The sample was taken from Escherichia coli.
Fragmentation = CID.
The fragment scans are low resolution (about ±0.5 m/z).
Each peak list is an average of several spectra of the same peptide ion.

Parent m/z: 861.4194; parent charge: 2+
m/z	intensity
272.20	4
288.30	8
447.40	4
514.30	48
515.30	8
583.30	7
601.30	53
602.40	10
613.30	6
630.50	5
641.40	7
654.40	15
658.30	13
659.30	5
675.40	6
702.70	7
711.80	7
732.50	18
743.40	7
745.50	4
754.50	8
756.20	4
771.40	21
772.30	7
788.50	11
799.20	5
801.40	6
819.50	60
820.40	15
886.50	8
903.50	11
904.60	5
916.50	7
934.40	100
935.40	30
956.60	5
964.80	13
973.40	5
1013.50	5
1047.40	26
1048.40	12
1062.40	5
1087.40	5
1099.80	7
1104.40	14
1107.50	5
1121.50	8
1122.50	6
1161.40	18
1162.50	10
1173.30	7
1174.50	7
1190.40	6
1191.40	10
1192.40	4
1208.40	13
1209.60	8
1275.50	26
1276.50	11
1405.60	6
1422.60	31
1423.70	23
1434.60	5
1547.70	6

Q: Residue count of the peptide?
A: It contains 14 residues.

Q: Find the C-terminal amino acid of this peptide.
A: The residue is arginine (R).

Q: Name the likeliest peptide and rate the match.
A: WLFNNLDSMSPELR
Probability correct: 0.99

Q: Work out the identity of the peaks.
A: {"288.30": "y2 +LR", "514.30": "y4 +PE", "601.30": "y5 +S", "732.50": "y6 +M", "819.50": "y7 +S", "934.40": "y8 +D", "1047.40": "y9 +L", "1161.40": "y10 +N", "1275.50": "y11 +N", "1422.60": "y12 +F", "711.80": "y12^2", "447.40": "b3 +WLF", "675.40": "b5 +NN", "788.50": "b6 +L", "903.50": "b7 +D", "1121.50": "b9 +SM", "1208.40": "b10 +S", "1434.60": "b12 +PE", "1547.70": "b13 +L", "583.30": "y5-18", "801.40": "y7-18", "916.50": "y8-18", "1405.60": "y12-17", "658.30": "b5-17", "771.40": "b6-17", "886.50": "b7-17", "973.40": "b8-17", "1104.40": "b9-17", "1190.40": "b10-18", "1191.40": "b10-17", "272.20": "a2", "515.30": "y4 isotope", "602.40": "y5 isotope", "659.30": "b5-17 isotope", "772.30": "b6-17 isotope", "820.40": "y7 isotope", "904.60": "b7 isotope", "935.40": "y8 isotope", "1048.40": "y9 isotope", "1122.50": "b9 isotope", "1162.50": "y10 isotope", "1192.40": "b10-17 isotope", "1209.60": "b10 isotope", "1276.50": "y11 isotope", "1423.70": "y12 isotope"}

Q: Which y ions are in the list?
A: y2, y4, y5, y6, y7, y8, y9, y10, y11 and y12.